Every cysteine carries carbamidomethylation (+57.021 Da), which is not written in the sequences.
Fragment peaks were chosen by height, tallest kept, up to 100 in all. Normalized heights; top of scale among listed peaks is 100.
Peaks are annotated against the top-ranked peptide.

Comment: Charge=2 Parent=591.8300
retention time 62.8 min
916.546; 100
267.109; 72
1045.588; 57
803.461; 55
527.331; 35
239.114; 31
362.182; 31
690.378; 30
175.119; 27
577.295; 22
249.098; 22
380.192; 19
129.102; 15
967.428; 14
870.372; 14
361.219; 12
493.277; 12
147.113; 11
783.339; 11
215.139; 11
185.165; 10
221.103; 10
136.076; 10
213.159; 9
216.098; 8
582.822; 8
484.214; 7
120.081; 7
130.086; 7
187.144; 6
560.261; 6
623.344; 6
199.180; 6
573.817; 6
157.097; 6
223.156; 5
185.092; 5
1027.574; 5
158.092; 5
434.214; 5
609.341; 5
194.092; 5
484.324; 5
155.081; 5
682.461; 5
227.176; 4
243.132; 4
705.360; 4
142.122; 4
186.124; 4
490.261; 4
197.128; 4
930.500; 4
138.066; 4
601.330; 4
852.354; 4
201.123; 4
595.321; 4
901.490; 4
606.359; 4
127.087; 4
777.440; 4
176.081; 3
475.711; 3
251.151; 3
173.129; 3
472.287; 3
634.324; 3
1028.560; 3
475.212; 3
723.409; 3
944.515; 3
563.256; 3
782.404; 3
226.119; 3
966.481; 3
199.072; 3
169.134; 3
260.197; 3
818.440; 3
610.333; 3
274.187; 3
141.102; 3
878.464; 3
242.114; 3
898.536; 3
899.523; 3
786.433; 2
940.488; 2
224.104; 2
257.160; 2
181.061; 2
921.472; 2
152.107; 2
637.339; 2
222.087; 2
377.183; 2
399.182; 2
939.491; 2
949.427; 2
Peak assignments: [(175.119, "y1 +R"), (274.187, "y2 +V"), (361.219, "y3 +S"), (490.261, "y4 +Q(+0.98)"), (577.295, "y5 +S"), (690.378, "y6 +L"), (803.461, "y7 +L"), (916.546, "y8 +I"), (1045.588, "y9 +E"), (267.109, "b2 +HE"), (380.192, "b3 +I"), (493.277, "b4 +L"), (606.359, "b5 +L"), (158.092, "y1-NH3"), (257.160, "y2-NH3"), (786.433, "y7-NH3"), (898.536, "y8-H2O"), (899.523, "y8-NH3"), (1027.574, "y9-H2O"), (1028.560, "y9-NH3"), (249.098, "b2-H2O"), (362.182, "b3-H2O"), (239.114, "a2"), (582.822, "p-H2O++"), (173.129, "int. LS-CO"), (199.180, "int. IL-CO"), (201.123, "int. LS"), (215.139, "int. EI-CO"), (227.176, "int. IL"), (243.132, "int. EI")]
Best match: HEILLSQ(+0.98)SVR (confidence 90%)
PTMs: deamidation on Q7 | Molecular formula: C51H87N15O17 | Monoisotopic mass: 1181.6404 Da | Precursor mass error: +4.2 ppm | Matched intensity: 60% | Backbone bonds with an ion: 9 of 9 | Source protein: Delta-1-pyrroline-5-carboxylate synthase (ALDH18A1, P54886) | Protein positions: 129-138 | Taxon: Homo sapiens | Precursor neutral mass: 1181.645 Da

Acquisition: Sample from Homo sapiens. Digested with trypsin. Dissociation method: HCD.